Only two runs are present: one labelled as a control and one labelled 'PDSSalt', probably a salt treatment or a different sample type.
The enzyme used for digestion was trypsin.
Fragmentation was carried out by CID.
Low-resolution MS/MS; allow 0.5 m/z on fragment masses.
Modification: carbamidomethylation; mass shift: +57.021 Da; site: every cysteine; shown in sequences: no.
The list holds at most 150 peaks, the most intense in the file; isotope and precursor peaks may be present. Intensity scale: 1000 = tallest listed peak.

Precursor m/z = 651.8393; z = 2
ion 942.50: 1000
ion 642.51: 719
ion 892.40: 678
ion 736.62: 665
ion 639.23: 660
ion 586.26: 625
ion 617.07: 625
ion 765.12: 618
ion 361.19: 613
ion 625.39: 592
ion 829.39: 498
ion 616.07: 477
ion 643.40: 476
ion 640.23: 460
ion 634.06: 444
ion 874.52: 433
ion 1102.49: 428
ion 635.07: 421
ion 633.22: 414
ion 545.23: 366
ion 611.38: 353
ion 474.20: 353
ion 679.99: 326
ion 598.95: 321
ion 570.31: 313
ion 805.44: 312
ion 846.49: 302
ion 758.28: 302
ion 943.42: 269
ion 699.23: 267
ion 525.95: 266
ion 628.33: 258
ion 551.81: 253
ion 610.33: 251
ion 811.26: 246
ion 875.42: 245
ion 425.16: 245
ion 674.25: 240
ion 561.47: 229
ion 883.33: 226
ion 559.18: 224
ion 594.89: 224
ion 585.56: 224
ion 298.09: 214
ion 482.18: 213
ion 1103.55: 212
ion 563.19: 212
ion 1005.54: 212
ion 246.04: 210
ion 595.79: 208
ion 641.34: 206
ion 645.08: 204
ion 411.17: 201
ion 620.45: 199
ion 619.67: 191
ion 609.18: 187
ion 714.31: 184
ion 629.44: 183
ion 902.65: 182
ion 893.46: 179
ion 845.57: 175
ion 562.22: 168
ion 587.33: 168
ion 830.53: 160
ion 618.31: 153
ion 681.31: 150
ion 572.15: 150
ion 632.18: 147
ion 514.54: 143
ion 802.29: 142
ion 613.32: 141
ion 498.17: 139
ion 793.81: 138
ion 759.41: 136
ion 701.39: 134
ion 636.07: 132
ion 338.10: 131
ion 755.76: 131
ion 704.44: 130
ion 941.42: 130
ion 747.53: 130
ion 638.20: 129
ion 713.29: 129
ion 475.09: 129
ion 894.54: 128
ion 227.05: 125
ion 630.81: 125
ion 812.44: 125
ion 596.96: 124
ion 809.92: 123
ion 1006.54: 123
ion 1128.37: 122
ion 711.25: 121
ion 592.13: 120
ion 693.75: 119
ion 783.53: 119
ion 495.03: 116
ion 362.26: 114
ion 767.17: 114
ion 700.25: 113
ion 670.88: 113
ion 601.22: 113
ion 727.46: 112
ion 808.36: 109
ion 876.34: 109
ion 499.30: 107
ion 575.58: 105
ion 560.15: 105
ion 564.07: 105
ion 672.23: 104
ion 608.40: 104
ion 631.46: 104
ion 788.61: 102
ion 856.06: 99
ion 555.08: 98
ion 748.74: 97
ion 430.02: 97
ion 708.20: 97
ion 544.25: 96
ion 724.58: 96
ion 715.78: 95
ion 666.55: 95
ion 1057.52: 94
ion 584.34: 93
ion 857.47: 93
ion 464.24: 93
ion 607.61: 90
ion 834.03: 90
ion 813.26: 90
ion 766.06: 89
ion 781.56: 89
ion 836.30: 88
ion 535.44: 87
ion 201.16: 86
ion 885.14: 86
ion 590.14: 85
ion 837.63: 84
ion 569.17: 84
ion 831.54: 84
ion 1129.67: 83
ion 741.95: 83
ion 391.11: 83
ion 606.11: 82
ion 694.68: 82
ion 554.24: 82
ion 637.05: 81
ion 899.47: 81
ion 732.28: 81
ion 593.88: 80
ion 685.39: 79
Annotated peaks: 361.19 = y(3) +DAR, 474.20 = y(4) +I, 545.23 = y(5) +A, 674.25 = y(6) +E, 805.44 = y(7) +M, 892.40 = y(8) +S, 1005.54 = y(9) +I, 227.05 = b(2) +[+42.0106]-AL, 298.09 = b(3) +A, 411.17 = b(4) +I, 758.28 = b(7) +SME, 829.39 = b(8) +A, 942.50 = b(9) +I, 1057.52 = b(10) +D, 642.51 = p-H2O^2+, 362.26 = y(3) iso1, 475.09 = y(4) iso1, 759.41 = b(7) iso1, 830.53 = b(8) iso1, 893.46 = y(8) iso1, 943.42 = b(9) iso1, 1006.54 = y(9) iso1
Likeliest peptide: [+42.0106]-ALAISMEAIDAR
Estimated probability: 99%
PTMs: acetylation on the N-terminus
Chemical formula: C55H95N15O19S
Calculated mass: 1301.6649 Da
Mass error: -0.7 ppm
Intensity explained: 23%
Backbone bonds with an ion: 9 of 11
Observed mass: 1301.664 Da
Order taken from the database: A1-L2, A11-R12